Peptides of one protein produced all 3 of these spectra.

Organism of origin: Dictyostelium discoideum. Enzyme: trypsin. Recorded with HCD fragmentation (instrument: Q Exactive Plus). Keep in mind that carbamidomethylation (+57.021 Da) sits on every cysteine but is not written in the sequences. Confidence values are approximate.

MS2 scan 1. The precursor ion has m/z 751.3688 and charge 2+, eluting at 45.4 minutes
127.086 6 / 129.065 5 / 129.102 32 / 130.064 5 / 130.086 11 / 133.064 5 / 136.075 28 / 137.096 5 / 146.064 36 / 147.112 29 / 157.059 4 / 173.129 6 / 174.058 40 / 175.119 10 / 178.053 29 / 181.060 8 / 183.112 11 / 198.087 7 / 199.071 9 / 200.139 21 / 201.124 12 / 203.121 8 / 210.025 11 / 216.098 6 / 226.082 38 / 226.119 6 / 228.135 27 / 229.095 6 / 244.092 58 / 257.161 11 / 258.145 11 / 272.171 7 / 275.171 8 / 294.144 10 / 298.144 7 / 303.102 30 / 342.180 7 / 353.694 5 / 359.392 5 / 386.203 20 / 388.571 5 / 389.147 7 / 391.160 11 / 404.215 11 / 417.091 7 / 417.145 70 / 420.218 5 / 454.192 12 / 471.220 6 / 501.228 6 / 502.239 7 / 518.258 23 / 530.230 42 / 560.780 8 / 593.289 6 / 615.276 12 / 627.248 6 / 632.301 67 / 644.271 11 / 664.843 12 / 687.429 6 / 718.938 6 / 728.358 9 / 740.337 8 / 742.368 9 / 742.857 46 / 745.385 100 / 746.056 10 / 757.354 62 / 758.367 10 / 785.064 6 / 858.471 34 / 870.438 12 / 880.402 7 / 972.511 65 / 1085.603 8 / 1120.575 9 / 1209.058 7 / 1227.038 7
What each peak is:
147.112 → y_1 +K
275.171 → y_2 +Q
404.215 → y_3 +E
518.258 → y_4 +N
632.301 → y_5 +N
745.385 → y_6 +L
858.471 → y_7 +I
972.511 → y_8 +N
1085.603 → y_9 +L
664.843 → y_11++ +EN
174.058 → b_1 +[Acetyl]-M
303.102 → b_2 +E
417.145 → b_3 +N
530.230 → b_4 +L
644.271 → b_5 +N
757.354 → b_6 +I
870.438 → b_7 +L
129.102 → y_1-H2O
130.086 → y_1-NH3
257.161 → y_2-H2O
258.145 → y_2-NH3
386.203 → y_3-H2O
501.228 → y_4-NH3
615.276 → y_5-NH3
728.358 → y_6-NH3
627.248 → b_5-NH3
740.337 → b_6-NH3
146.064 → a_1
389.147 → a_3
742.368 → precursor-H2O++
742.857 → precursor-NH3++
200.139 → NL-CO internal
216.098 → EN-CO internal
226.082 → EN-H2O internal
228.135 → NL internal
229.095 → NN internal
244.092 → EN internal
342.180 → NLN internal
471.220 → ENLN internal
Ranking: {"[Acetyl]-MENLNILNNEQK": "high, 99%"}

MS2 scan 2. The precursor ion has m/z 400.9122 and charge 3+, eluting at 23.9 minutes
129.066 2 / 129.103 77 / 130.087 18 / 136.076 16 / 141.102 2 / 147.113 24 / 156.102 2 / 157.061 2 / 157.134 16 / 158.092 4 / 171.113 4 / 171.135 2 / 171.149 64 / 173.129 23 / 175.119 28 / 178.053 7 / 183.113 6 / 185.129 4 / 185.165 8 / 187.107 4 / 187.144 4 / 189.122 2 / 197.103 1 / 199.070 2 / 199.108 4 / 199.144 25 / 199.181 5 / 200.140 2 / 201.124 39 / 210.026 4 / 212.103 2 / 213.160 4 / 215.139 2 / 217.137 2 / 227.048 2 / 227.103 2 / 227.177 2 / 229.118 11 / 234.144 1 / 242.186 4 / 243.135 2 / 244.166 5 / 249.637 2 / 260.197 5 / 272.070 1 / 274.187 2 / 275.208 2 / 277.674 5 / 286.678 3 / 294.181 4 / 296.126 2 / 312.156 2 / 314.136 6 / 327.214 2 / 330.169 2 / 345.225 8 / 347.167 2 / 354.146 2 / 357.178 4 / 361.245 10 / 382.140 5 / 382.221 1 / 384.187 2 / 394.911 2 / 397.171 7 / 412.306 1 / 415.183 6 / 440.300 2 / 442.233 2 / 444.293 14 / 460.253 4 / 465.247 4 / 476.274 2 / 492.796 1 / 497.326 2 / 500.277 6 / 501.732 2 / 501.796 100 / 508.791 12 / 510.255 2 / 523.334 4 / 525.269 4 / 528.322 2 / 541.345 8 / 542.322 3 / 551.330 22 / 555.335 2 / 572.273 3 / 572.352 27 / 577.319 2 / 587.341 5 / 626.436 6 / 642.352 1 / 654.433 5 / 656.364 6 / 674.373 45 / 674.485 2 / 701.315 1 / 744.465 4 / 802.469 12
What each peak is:
147.113 → y_1 +K
260.197 → y_2 +L
361.245 → y_3 +T
476.274 → y_4 +D
577.319 → y_5 +T
674.373 → y_6 +P
802.469 → y_7 +K
501.796 → y_9++ +SI
551.330 → y_10++ +V
199.144 → b_2 +VV
129.103 → y_1-H2O
130.087 → y_1-NH3
242.186 → y_2-H2O
656.364 → y_6-H2O
542.322 → y_10-H2O++
171.149 → a_2
394.911 → precursor-H2O+++
171.113 → PT-CO internal
173.129 → SI-CO internal
183.113 → SI-H2O internal
187.107 → VS internal
187.144 → TL-CO internal
199.108 → PT internal
201.124 → SI internal
215.139 → TL internal
296.126 → PTD-H2O internal
312.156 → DTL-H2O internal
314.136 → PTD internal
330.169 → DTL internal
415.183 → PTDT internal
442.233 → KPTD internal
Ranking: {"VVSIKPTDTLK": "high, 99%"}
Another precursor seems to contribute: DIQVAVR, 2+, precursor 400.73. Ions: y_1 175.119, b_2 229.118, y_2 274.187, y_3 345.225, b_3 357.178, y_4 444.293, y_5 572.352

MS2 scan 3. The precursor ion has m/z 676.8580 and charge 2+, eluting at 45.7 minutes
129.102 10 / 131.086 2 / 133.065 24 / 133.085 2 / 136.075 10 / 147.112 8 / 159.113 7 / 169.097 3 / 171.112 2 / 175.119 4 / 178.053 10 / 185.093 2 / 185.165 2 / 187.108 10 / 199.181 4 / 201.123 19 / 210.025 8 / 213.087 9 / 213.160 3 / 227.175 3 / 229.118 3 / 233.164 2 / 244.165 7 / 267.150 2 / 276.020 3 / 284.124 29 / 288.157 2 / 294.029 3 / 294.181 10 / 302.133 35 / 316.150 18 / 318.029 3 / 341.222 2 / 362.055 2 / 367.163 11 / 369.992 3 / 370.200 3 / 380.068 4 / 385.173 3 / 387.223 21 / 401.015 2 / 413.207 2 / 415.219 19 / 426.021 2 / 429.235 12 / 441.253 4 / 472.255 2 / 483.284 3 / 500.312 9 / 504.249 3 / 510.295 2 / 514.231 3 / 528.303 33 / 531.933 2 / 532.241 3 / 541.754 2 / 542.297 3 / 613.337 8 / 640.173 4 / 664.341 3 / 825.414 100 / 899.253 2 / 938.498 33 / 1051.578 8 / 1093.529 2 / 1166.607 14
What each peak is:
147.112 → y_1 +K
294.181 → y_2 +F
441.253 → y_3 +F
542.297 → y_4 +T
613.337 → y_5 +A
825.414 → y_7 +PD
413.207 → y_7++
938.498 → y_8 +L
1051.578 → y_9 +I
1166.607 → y_10 +D
187.108 → b_2 +VS
302.133 → b_3 +D
415.219 → b_4 +I
528.303 → b_5 +L
129.102 → y_1-H2O
169.097 → b_2-H2O
284.124 → b_3-H2O
510.295 → b_5-H2O
159.113 → a_2
387.223 → a_4
185.093 → PD-CO internal
199.181 → IL-CO internal
201.123 → DI-CO internal
213.087 → PD internal
227.175 → IL internal
229.118 → DI internal
316.150 → SDI internal
385.173 → PDAT internal
429.235 → SDIL internal
532.241 → PDATF internal
Ranking: {"VSDILPDATFFK": "high, 99%"}

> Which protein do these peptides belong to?
CBS domain-containing protein (DDB_G0279363, Q54WW1).

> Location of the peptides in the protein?
MENLNILNNEQK (1-12), VVSIKPTDTLK (29-39), VSDILPDATFFK (98-109).

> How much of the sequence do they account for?
covered=35; length=171 residues; coverage=20%